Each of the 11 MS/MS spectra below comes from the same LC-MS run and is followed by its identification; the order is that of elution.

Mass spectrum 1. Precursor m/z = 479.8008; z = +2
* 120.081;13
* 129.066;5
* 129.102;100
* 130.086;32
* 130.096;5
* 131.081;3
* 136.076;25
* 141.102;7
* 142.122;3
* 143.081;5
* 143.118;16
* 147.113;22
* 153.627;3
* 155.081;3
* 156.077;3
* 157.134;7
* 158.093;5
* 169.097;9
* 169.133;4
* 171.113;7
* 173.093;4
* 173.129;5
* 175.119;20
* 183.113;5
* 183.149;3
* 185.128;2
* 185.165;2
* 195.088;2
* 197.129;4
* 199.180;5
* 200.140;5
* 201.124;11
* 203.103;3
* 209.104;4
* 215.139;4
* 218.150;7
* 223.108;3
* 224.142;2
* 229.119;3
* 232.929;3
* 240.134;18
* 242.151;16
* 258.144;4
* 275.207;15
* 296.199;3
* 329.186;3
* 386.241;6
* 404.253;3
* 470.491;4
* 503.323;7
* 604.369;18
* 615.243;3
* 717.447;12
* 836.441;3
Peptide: AGLLTVEKK (very strong, 99%)
Modified residues: none; Molecular formula: C43H79N11O13; Explained intensity: 48%; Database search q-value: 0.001; Stretches of unproven order: A1-G2
Ion assignments: 147.113 is y1, 275.207 is y2, 404.253 is y3, 503.323 is y4, 604.369 is y5, 717.447 is y6, 129.066 is b2, 242.151 is b3, 129.102 is y1-H2O, 130.086 is y1-NH3, 386.241 is y3-H2O, 224.142 is b3-H2O

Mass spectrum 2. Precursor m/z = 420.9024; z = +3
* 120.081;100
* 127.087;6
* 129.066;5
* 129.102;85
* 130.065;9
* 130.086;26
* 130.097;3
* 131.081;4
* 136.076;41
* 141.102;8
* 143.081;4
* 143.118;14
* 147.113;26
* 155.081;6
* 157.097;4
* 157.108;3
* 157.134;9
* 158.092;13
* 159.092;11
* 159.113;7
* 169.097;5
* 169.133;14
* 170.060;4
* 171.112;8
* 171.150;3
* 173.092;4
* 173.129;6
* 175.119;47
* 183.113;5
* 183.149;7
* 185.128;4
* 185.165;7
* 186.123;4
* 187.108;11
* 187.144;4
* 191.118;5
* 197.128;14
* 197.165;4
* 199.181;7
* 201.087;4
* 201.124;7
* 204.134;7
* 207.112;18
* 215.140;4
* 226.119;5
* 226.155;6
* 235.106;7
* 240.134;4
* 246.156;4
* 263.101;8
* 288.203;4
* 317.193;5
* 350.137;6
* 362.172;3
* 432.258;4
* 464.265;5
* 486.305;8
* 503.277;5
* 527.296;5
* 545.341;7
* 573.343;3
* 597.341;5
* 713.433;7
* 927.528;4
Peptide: VSFDVVQGPKGK (very strong, 99%)
Modified residues: none; Molecular formula: C57H93N15O17; Explained intensity: 44%; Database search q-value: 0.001; Stretches of unproven order: V1-S2, D4-V5, V6-Q7, G8-K10
Ion assignments: 147.113 is y1, 204.134 is y2, 486.305 is y5, 713.433 is y7, 927.528 is y9, 464.265 is y9²⁺, 187.108 is b2, 129.102 is y1-H2O, 130.086 is y1-NH3, 186.123 is y2-H2O, 597.341 is y6-NH3, 169.097 is b2-H2O, 159.113 is a2, 350.137 is SFD internal, 362.172 is FDV internal, 120.081 is Imm-F

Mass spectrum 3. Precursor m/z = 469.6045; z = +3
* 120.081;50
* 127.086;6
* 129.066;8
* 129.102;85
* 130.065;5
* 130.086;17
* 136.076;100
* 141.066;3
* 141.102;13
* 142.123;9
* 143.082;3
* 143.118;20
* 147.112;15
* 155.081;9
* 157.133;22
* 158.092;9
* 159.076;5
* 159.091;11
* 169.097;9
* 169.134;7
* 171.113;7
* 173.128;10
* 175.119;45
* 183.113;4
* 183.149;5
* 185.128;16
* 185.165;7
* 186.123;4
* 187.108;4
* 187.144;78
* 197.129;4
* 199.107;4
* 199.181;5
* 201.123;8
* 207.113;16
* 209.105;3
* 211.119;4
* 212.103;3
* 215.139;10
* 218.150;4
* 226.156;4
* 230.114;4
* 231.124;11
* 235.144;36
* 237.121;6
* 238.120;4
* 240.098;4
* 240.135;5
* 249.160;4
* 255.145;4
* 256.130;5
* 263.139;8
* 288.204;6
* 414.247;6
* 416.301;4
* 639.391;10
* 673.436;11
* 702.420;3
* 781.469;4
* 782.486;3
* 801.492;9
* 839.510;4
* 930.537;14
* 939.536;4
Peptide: TIYVEQGTVLKR (very strong, 99%)
Modified residues: none; Molecular formula: C63H107N17O19; Explained intensity: 35%; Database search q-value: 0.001; Stretches of unproven order: T1-I2, Y3-V4, G7-V9, L10-K11
Ion assignments: 175.119 is y1, 416.301 is y3, 673.436 is y6, 801.492 is y7, 930.537 is y8, 215.139 is b2, 158.092 is y1-NH3, 197.129 is b2-H2O, 187.144 is a2, 136.076 is Imm-Y

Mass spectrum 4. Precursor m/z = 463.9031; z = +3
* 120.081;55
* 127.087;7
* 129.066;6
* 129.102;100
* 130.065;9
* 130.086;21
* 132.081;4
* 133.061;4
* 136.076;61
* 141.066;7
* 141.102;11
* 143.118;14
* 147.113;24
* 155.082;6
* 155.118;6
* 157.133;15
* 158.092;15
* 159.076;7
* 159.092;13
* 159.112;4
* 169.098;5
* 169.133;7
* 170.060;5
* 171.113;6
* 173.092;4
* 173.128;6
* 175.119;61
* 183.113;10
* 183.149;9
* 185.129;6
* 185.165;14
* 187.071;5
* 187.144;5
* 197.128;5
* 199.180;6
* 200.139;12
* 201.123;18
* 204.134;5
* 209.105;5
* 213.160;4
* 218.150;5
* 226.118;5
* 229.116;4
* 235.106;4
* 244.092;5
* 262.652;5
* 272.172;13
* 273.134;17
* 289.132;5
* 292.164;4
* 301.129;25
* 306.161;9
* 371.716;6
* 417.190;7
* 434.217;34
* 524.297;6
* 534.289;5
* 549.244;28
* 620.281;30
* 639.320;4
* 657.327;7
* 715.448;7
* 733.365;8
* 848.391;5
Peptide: HYKLDLADQMR (very strong, 99%)
Modified residues: none; Molecular formula: C60H96N18O18S; Explained intensity: 38%; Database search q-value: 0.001; Stretches of unproven order: H1-Y2, K3-L4
Ion assignments: 175.119 is y1, 306.161 is y2, 434.217 is y3, 549.244 is y4, 620.281 is y5, 733.365 is y6, 848.391 is y7, 301.129 is b2, 158.092 is y1-NH3, 289.132 is y2-NH3, 417.190 is y3-NH3, 524.297 is b4-H2O, 262.652 is b4-H2O²⁺, 639.320 is b5-H2O, 273.134 is a2, 136.076 is Imm-Y

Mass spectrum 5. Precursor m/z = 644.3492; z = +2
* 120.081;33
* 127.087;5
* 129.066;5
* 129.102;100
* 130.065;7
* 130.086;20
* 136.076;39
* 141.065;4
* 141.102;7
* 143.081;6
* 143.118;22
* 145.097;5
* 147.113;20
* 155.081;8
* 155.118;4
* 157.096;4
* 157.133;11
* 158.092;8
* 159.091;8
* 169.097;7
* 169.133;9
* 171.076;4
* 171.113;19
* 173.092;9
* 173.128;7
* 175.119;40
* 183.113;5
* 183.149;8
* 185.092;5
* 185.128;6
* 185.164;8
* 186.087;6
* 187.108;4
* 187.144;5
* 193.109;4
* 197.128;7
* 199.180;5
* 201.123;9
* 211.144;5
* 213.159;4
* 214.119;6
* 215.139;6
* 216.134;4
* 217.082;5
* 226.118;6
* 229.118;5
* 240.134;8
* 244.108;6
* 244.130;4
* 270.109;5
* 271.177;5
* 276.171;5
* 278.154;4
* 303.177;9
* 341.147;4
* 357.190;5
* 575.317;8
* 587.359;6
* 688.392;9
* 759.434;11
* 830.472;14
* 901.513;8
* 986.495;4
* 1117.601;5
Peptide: VADTAAAIALSER (very strong, 99%)
Modified residues: none; Molecular formula: C54H94N16O20; Explained intensity: 25%; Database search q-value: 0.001; Stretches of unproven order: V1-A2, D3-T4, A9-E12
Ion assignments: 175.119 is y1, 575.317 is y5, 688.392 is y6, 759.434 is y7, 830.472 is y8, 901.513 is y9, 1117.601 is y11, 171.113 is b2, 158.092 is y1-NH3, 143.118 is a2, 214.119 is AAA internal, 226.118 is TAA-H2O internal, 244.130 is TAA internal

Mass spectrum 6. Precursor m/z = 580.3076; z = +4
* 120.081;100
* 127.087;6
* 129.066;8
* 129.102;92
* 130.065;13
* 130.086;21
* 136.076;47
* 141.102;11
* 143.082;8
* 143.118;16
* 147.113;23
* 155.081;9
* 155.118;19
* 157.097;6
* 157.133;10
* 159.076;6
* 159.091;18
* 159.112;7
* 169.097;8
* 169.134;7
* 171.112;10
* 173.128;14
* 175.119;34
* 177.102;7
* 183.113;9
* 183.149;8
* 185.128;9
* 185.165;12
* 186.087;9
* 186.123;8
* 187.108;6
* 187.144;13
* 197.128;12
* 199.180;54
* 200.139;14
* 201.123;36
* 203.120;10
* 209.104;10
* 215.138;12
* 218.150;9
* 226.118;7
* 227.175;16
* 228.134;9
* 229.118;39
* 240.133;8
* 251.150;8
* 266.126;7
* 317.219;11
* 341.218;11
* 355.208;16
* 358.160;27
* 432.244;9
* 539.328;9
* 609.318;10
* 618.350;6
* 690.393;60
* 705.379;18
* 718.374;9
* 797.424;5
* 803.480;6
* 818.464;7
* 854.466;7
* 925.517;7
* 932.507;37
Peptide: VMIHQPLGGFQGQASDIAIHAK (strong, 90%)
Modified residues: none; Molecular formula: C103H164N30O29S; Explained intensity: 34%; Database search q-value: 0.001; Stretches of unproven order: V1-Q5, P6-Q13, S15-I17, A18-I19
Ion assignments: 147.113 is y1, 218.150 is y2, 355.208 is y3, 539.328 is y5, 854.466 is y8, 925.517 is y9, 609.318 is b5, 129.102 is y1-H2O, 130.086 is y1-NH3, 200.139 is y2-H2O, 201.123 is y2-NH3, 203.120 is a2, 228.134 is LGG internal, 120.081 is Imm-F

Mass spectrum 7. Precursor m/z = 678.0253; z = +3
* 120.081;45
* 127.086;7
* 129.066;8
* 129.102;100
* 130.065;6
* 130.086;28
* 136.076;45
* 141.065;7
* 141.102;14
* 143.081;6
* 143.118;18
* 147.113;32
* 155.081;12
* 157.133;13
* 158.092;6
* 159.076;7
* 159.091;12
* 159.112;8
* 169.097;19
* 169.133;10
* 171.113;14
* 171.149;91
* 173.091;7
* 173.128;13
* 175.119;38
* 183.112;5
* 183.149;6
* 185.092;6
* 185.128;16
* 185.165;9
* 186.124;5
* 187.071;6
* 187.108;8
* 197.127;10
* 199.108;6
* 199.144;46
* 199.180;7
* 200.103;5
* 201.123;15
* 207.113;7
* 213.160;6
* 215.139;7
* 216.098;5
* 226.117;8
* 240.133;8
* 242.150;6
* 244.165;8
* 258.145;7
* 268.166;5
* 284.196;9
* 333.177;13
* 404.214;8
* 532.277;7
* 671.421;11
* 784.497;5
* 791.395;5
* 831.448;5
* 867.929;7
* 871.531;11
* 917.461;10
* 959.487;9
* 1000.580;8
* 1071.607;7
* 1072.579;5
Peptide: VVVSDTEELLRSTAGAAGEK (strong, 90%)
Modified residues: none; Molecular formula: C85H146N24O33; Explained intensity: 40%; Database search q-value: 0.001; Stretches of unproven order: S4-R11, S12-A14, G15-A16, G18-E19
Ion assignments: 147.113 is y1, 333.177 is y3, 404.214 is y4, 532.277 is y6, 791.395 is y9, 867.929 is y17²⁺, 917.461 is y18²⁺, 199.144 is b2, 129.102 is y1-H2O, 130.086 is y1-NH3, 258.145 is y2-H2O, 171.149 is a2, 200.103 is AGA internal

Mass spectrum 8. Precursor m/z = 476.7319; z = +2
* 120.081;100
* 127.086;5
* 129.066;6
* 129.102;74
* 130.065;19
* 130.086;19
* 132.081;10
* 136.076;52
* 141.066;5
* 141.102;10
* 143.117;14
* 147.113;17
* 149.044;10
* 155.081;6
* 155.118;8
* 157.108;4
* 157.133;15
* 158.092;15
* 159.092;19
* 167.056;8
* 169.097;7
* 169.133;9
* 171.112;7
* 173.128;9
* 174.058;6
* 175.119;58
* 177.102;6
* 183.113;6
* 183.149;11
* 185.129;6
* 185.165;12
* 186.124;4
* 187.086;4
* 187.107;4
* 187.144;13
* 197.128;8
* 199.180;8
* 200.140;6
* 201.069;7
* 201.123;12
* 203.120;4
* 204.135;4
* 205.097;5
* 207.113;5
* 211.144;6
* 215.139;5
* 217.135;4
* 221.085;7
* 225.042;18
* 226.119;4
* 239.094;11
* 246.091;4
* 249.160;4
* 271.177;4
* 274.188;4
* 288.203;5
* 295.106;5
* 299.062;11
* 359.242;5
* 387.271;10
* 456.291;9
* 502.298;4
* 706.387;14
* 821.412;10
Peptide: MDGFDLVR (very strong, 99%)
Modified residues: none; Molecular formula: C41H65N11O13S; Explained intensity: 28%; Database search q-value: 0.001; Stretches of unproven order: G3-F4
Ion assignments: 175.119 is y1, 274.188 is y2, 387.271 is y3, 502.298 is y4, 706.387 is y6, 821.412 is y7, 157.108 is y1-H2O, 158.092 is y1-NH3, 120.081 is Imm-F

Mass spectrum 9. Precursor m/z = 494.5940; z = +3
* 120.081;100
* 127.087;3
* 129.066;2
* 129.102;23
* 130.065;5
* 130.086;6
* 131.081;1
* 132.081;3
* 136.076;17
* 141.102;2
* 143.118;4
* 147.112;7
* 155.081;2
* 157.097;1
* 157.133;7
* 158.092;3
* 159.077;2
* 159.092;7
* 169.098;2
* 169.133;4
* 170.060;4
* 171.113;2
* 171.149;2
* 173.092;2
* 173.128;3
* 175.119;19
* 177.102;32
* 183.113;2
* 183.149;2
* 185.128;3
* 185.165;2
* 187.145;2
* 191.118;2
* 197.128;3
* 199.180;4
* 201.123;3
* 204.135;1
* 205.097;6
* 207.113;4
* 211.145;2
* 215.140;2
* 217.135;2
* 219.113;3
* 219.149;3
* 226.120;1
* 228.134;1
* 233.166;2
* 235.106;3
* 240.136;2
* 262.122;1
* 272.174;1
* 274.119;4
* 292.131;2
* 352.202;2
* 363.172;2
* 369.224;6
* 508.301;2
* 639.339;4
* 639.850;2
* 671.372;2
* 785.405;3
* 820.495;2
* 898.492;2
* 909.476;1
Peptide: GFGSFALNYRPPR (strong, 90%)
Modified residues: none; Molecular formula: C69H100N20O17; Explained intensity: 64%; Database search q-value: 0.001; Stretches of unproven order: G1-F2, S4-R10
Ion assignments: 175.119 is y1, 272.174 is y2, 369.224 is y3, 639.339 is y11²⁺, 205.097 is b2, 262.122 is b3, 158.092 is y1-NH3, 352.202 is y3-NH3, 508.301 is y4-NH3, 785.405 is y6-NH3, 898.492 is y7-NH3, 177.102 is a2, 157.133 is AL-CO internal, 185.128 is AL internal, 191.118 is FA-CO internal, 207.113 is SF-CO internal, 219.113 is FA internal, 228.134 is LN internal, 235.106 is SF internal, 274.119 is FGS-H2O internal, 292.131 is FGS internal, 120.081 is Imm-F, 136.076 is Imm-Y

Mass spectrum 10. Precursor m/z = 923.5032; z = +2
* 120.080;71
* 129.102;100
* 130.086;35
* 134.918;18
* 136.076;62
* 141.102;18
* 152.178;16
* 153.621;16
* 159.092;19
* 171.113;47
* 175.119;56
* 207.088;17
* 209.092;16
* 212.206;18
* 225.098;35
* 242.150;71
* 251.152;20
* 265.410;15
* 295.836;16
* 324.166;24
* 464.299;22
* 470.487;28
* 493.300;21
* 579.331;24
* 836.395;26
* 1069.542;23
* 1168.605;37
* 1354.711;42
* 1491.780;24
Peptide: IGAIHSVVFGGFSAQSLR (strong, 90%)
Modified residues: none; Molecular formula: C84H132N24O23; Explained intensity: 52%; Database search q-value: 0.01; Stretches of unproven order: I1-G2, F9-L17
Ion assignments: 175.119 is y1, 1069.542 is y10, 1168.605 is y11, 1354.711 is y13, 1491.780 is y14, 171.113 is b2, 242.150 is b3, 579.331 is b6, 207.088 is HS-H2O internal, 225.098 is HS internal, 251.152 is IH internal, 324.166 is HSV internal, 120.080 is Imm-F

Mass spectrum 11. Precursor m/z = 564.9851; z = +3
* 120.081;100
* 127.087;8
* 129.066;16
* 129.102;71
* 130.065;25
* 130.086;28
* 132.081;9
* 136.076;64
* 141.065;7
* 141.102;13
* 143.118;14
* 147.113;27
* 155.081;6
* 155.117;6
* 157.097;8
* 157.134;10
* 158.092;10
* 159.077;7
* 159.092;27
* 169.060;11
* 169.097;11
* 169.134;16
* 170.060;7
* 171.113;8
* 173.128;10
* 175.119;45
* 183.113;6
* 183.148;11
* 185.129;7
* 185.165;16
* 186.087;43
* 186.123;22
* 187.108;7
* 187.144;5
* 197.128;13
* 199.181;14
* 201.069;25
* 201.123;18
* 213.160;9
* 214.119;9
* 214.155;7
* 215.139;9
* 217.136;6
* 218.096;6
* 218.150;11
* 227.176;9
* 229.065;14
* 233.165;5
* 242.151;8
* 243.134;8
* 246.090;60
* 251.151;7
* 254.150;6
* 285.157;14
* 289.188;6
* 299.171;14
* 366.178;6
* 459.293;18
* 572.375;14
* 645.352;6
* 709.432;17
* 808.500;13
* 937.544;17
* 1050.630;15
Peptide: MNVGQILEVHLGLAAK (very strong, 99%)
Modified residues: none; Molecular formula: C75H129N21O21S; Explained intensity: 35%; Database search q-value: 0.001; Stretches of unproven order: M1-N2, V3-I6, G12-L13
Ion assignments: 147.113 is y1, 218.150 is y2, 289.188 is y3, 459.293 is y5, 572.375 is y6, 709.432 is y7, 808.500 is y8, 937.544 is y9, 1050.630 is y10, 246.090 is b2, 129.102 is y1-H2O, 130.086 is y1-NH3, 201.123 is y2-NH3, 229.065 is b2-NH3, 218.096 is a2, 242.151 is GLA internal, 285.157 is VGQ internal, 299.171 is GQI internal, 366.178 is EVH internal

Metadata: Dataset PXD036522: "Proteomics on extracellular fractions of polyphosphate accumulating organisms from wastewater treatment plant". Freeze-dried biomass EPS extracted in 0.1 M NaOH at 80 °C, dialysed; bead beating in B-PER/TEAB, acetone precipitation, DTT/IAA, trypsin, Oasis HLB cleanup; label-free DDA shotgun proteomics on EASY nLC 1200 with Q Exactive Plus. The sample: organism: polyphosphate accumulating organism enrichment (Ca. Accumulibacter, Dechloromonas); material: extracellular polymeric substances of enrichment biomass; treatment: 13C-acetate labelling; medium: mineral medium with acetate and yeast extract; setting: anaerobic-aerobic sequencing batch reactor, end of aerobic phase; extract: alkaline EPS extraction (0.1 M NaOH, 80 °C). enzyme=trypsin. These are HCD spectra.